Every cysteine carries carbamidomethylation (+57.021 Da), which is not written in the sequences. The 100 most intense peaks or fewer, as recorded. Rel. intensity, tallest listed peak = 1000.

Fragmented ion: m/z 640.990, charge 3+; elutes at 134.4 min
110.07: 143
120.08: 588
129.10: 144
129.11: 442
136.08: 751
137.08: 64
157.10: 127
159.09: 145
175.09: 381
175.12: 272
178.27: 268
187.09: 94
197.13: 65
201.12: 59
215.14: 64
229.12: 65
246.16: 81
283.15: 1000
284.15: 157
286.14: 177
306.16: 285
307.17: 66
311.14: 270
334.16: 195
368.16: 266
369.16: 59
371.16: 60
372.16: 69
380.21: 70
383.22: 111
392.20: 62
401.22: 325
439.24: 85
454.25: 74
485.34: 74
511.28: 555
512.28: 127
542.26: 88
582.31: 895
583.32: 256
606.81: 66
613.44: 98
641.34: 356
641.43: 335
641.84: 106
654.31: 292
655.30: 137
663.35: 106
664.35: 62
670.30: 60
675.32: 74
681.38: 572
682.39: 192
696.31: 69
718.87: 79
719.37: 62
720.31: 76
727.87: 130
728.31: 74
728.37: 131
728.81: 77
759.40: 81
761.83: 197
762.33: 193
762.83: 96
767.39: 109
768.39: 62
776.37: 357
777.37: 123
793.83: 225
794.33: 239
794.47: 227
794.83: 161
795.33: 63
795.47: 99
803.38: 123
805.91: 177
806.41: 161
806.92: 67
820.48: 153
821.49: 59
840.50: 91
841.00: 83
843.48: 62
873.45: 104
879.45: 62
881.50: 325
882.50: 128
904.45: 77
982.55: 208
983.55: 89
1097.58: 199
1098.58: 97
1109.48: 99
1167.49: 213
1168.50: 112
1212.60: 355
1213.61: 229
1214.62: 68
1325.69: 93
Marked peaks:
mz,ion
175.12,y1 +R
246.16,y2 +A
383.22,y3 +H
454.25,y4 +A
511.28,y5 +G
582.31,y6 +A
681.38,y7 +V
794.47,y8 +L
881.50,y9 +S
982.55,y10 +T
1097.58,y11 +D
1212.60,y12 +D
606.81,y12++
1325.69,y13 +L
663.35,y13++
727.87,y14++ +E
805.91,y16++ +GV
879.45,y17++ +F
311.14,b2 +YF
368.16,b3 +G
718.87,y14-H2O++
1109.48,b10-H2O
283.15,a2
129.10,int GV-CO
157.10,int GV
201.12,int SL
229.12,int VE
286.14,int GVE
110.07,imm. H
120.08,imm. F
136.08,imm. Y
137.08,imm. Y M+1
284.15,a2 M+1
369.16,b3 M+1
512.28,y5 M+1
583.32,y6 M+1
682.39,y7 M+1
719.37,y14-H2O++ M+1
728.37,y14++ M+1
795.47,y8 M+1
806.41,y16++ M+1
806.92,y16++ M+2
882.50,y9 M+1
983.55,y10 M+1
1098.58,y11 M+1
1213.61,y12 M+1
1214.62,y12 M+2
What it could be:
1. YFGVELDDTSLVAGAHAR - confident, 99%
Mods: none; Elemental formula: C85H129N23O28; Theoretical neutral mass: 1919.9377 Da; Species: Rhizobium etli; Precursor neutral mass: 1919.948 Da; Order not shown by the fragments: none

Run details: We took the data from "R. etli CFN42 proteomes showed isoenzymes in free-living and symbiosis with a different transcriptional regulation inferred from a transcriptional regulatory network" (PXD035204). Material from Rhizobium etli CFN 42 was analysed. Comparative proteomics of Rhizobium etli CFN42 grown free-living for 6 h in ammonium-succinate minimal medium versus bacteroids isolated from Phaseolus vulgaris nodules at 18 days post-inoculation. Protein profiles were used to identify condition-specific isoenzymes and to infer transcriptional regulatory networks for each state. Proteolysis: trypsin. Fragment spectra were generated by HCD and measured on LTQ.